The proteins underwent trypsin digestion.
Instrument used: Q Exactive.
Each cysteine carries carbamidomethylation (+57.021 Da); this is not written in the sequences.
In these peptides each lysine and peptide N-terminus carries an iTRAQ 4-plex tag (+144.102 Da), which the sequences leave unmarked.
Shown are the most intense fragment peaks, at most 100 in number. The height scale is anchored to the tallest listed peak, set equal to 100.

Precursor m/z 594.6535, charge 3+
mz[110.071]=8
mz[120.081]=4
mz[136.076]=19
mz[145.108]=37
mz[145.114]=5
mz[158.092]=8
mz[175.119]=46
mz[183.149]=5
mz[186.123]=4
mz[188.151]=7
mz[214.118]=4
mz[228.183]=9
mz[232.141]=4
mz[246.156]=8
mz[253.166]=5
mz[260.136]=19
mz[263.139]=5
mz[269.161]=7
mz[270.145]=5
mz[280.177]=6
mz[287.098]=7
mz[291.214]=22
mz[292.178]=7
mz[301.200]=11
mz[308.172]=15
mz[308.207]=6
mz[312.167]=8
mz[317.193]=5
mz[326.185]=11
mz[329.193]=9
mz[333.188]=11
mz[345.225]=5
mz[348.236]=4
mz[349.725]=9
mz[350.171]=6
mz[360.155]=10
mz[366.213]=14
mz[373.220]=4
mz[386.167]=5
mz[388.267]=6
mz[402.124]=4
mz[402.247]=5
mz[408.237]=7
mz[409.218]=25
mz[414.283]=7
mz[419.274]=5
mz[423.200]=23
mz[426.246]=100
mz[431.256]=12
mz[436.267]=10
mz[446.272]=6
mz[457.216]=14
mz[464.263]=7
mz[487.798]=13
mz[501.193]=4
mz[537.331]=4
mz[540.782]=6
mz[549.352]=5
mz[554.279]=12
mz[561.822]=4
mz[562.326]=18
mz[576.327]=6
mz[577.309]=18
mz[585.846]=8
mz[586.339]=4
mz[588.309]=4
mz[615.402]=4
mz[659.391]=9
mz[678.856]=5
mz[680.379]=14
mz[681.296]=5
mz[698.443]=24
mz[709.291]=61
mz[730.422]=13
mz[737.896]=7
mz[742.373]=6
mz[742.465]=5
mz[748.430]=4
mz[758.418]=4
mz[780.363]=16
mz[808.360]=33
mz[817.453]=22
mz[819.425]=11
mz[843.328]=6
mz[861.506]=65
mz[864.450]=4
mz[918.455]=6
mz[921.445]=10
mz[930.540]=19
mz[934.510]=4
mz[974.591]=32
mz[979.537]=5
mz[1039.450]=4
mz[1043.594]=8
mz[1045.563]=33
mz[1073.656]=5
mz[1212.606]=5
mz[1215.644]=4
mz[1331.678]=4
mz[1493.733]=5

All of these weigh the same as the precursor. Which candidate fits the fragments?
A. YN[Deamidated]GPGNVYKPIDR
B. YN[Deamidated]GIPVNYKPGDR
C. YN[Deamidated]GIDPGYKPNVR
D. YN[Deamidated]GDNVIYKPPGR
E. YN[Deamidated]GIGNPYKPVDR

Chosen: D (YN[Deamidated]GDNVIYKPPGR).

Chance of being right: 99%
What each peak is: 136.076 [immonium Y], 145.108 [tag ion], 158.092 [y1-NH3], 175.119 [y1], 186.123 [int NV-CO], 214.118 [int NV], 232.141 [y2], 280.177 [a1], 287.098 [int GDN], 308.172 [b1], 312.167 [y3-NH3], 329.193 [y3], 349.725 [y5++], 386.167 [int GDNV], 402.124 [int N[Deamidated]GDN], 408.237 [y4-H2O], 409.218 [y4-NH3], 423.200 [b2], 426.246 [y4], 431.256 [y6++], 436.267 [int YK], 487.798 [y7++], 537.331 [y8++], 549.352 [int IYK], 585.846 [y9-NH3++], 678.856 [b9++], 680.379 [y11++], 681.296 [a5], 698.443 [y5], 709.291 [b5], 737.896 [y12++], 780.363 [a6], 808.360 [b6], 861.506 [y6], 921.445 [b7], 974.591 [y7], 1073.656 [y8]